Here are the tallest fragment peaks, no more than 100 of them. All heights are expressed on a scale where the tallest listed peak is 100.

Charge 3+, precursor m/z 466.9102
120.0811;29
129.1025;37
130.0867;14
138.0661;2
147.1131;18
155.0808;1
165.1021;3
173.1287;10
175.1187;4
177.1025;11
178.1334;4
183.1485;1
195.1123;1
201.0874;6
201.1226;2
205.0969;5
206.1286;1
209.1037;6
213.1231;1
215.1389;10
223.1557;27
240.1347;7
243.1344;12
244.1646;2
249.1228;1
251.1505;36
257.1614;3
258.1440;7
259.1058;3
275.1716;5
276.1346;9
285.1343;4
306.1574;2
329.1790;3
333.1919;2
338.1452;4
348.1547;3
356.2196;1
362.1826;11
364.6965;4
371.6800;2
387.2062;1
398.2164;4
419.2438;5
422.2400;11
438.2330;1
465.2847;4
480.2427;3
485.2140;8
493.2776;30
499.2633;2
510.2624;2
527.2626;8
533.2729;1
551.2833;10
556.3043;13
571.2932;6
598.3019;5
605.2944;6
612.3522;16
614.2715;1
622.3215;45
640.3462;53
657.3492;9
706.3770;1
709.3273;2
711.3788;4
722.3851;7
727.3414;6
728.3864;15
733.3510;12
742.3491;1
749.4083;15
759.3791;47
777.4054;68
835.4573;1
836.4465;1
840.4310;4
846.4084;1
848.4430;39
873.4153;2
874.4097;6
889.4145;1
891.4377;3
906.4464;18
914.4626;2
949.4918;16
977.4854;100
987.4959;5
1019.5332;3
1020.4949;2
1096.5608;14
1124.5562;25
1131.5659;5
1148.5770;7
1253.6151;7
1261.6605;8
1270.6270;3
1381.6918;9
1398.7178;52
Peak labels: 147.1131 is y1 | 275.1716 is y2 | 422.2400 is y3 | 551.2833 is y4 | 622.3215 is y5 | 759.3791 is y6 | 906.4464 is y7 | 1019.5332 is y8 | 1148.5770 is y9 | 1261.6605 is y10 | 251.1505 is b2 | 493.2776 is b4 | 640.3462 is b5 | 777.4054 is b6 | 848.4430 is b7 | 977.4854 is b8 | 1124.5562 is b9 | 129.1025 is y1-H2O | 130.0867 is y1-NH3 | 257.1614 is y2-H2O | 258.1440 is y2-NH3 | 533.2729 is y4-H2O | 605.2944 is y5-NH3 | 742.3491 is y6-NH3 | 371.6800 is y6-NH3^2 | 889.4145 is y7-NH3 | 362.1826 is b3-H2O | 480.2427 is b8-H2O^2 | 223.1557 is a2 | 465.2847 is a4 | 612.3522 is a5 | 749.4083 is a6 | 949.4918 is a8 | 1096.5608 is a9 | 1398.7178 is prec | 201.0874 is internal AE | 209.1037 is internal HA | 215.1389 is internal LE-CO | 243.1344 is internal LE | 276.1346 is internal FQ | 285.1343 is internal FH | 338.1452 is internal HAE | 348.1547 is internal AEF | 356.2196 is internal LEI | 398.2164 is internal IFH | 485.2140 is internal FHAE | 527.2626 is internal EIFH | 120.0811 is imm(F)
Candidate: HLEIFHAEFQK [confident, 99%]
Calculated monoisotopic mass: 1397.7092 Da; Bonds covered: 10 of 10; Observed mass: 1397.709 Da; Stretches of unproven order: none

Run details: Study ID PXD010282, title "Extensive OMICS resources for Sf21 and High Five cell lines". Species in the dataset: Spodoptera frugiperda and Trichoplusia ni. The sample: strain: High Five; material: cells; extract: tryptic peptides, high pH reversed-phase prefractionated; method: MaxQuant Andromeda peak list, HCD FTMS. Proteins were proteolysed with trypsin. Note that fragments of known charge are reported as if singly charged.